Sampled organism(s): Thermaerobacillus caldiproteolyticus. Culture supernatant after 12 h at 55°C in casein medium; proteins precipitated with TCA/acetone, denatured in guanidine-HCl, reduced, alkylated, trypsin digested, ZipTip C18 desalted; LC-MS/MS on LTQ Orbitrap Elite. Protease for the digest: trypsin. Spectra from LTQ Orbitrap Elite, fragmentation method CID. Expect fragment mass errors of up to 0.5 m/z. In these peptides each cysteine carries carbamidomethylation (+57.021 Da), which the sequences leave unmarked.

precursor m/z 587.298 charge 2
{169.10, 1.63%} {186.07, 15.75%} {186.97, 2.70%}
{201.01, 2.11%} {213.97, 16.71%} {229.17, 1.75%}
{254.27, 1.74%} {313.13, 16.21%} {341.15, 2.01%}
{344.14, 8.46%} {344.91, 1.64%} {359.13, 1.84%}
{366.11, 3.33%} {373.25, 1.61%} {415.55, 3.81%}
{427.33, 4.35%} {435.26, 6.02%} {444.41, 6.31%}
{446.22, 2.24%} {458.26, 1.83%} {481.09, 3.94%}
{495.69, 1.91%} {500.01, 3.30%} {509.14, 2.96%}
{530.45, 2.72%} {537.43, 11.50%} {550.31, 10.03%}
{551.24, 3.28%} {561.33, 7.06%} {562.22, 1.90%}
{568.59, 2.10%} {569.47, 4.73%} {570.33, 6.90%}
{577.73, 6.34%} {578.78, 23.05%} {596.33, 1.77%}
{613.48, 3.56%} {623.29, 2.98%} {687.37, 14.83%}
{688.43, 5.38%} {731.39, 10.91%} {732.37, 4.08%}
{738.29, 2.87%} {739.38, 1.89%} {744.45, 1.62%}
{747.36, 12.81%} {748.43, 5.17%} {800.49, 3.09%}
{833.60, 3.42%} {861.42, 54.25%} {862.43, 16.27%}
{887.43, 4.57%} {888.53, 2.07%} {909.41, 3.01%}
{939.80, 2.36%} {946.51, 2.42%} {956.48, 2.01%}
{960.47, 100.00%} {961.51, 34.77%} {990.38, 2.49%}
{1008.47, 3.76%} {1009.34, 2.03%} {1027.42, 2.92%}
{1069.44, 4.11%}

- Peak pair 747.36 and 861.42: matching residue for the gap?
  Peak-to-peak difference 114.06; matches asparagine (N), residue mass 114.04.

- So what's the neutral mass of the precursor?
  1172.581 Da = 2 × (m/z − 1.00728).

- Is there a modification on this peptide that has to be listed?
  No, nothing to report.

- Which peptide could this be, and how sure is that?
  NVVNWDEVAK (confident)

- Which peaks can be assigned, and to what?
  186.07 a2, 213.97 b2, 313.13 b3, 427.33 b4, 446.22 y4, 530.45 y9(2+), 561.33 y5, 562.22 y5 isotope, 596.33 b5-NH3, 747.36 y6, 748.43 y6 isotope, 861.42 y7, 862.43 y7 isotope, 956.48 b8, 960.47 y8, 961.51 y8 isotope, 1027.42 b9

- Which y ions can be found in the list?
  y4, y5, y6, y7, y8 and y9.

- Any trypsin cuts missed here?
  Count: 0.